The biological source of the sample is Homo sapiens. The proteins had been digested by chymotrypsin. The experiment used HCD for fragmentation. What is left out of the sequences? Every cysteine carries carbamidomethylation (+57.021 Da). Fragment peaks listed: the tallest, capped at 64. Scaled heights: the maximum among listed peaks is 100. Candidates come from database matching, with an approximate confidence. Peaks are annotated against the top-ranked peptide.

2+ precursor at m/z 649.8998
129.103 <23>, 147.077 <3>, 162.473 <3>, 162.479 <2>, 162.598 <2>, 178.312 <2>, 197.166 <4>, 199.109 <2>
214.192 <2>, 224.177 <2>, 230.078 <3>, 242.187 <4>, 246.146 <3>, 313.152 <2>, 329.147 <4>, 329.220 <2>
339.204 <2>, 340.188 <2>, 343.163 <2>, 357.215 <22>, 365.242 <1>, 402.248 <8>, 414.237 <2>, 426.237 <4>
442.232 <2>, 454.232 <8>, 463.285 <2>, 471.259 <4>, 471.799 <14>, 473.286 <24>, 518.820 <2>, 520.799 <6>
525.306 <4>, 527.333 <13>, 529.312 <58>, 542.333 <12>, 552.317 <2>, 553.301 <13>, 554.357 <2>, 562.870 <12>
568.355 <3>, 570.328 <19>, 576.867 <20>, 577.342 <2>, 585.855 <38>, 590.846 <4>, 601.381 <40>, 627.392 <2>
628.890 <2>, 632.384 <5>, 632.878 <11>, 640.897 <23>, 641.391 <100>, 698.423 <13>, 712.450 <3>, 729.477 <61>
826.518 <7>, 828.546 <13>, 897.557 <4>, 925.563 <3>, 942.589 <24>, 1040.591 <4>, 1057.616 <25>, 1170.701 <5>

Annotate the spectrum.
147.077 y1 | 246.146 y2 | 402.248 y3 | 473.286 y4 | 601.381 y5 | 729.477 y6 | 365.242 y6++ | 828.546 y7 | 942.589 y8 | 471.799 y8++ | 1057.616 y9 | 529.312 y9++ | 1170.701 y10 | 585.855 y10++ | 242.187 b2 | 357.215 b3 | 471.259 b4 | 570.328 b5 | 698.423 b6 | 826.518 b7 | 897.557 b8 | 527.333 b9++ | 576.867 b10++ | 712.450 y6-NH3 | 925.563 y8-NH3 | 463.285 y8-NH3++ | 1040.591 y9-NH3 | 520.799 y9-NH3++ | 577.342 y10-NH3++ | 224.177 b2-H2O | 339.204 b3-H2O | 340.188 b3-NH3 | 454.232 b4-NH3 | 552.317 b5-H2O | 553.301 b5-NH3 | 518.820 b9-NH3++ | 568.355 b10-NH3++ | 214.192 a2 | 329.220 a3 | 542.333 a5 | 640.897 prec-H2O++ | 641.391 prec-NH3++ | 230.078 int DN | 329.147 int DNV | 343.163 int IDN | 442.232 int IDNV

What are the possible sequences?
KIDNVKKARVQ (0.99)